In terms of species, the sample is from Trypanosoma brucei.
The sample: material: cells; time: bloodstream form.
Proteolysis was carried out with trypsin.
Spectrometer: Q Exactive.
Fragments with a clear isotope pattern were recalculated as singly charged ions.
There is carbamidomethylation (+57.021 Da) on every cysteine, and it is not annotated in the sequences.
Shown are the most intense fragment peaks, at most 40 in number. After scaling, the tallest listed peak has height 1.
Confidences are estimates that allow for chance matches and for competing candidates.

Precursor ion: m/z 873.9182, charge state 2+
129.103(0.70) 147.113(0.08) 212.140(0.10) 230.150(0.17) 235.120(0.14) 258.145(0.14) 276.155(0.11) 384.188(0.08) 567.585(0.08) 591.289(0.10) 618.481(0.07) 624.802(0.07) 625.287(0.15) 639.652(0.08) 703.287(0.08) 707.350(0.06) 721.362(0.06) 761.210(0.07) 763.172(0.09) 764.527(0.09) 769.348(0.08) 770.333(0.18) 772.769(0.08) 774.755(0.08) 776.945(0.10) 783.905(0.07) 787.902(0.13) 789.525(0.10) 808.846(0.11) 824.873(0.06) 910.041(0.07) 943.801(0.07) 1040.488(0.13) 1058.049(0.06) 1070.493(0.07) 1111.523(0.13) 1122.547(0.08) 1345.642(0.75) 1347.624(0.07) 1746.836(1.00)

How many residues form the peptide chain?
Residues: 17.

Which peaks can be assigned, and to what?
y1 = 147.113, y2 = 276.155, y5 = 625.287, y10 = 1040.488, y11 = 1111.523, y12²⁺ = 624.802, y13 = 1345.642, y15²⁺ = 787.902, b7 = 707.350, b12 = 1122.547, y1-H2O = 129.103, y2-H2O = 258.145, b4-H2O = 384.188, prec = 1746.836

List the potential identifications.
GDTKPHASGTAVSFDEK [firm]

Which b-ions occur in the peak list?
b7 and b12.

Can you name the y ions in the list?
y1, y2, y5, y10, y11, y12, y13 and y15.

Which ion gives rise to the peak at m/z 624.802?
The signal at m/z 624.802 is annotated y12²⁺: the last 12 residues (HASGTAVSFDEK), charge 2+.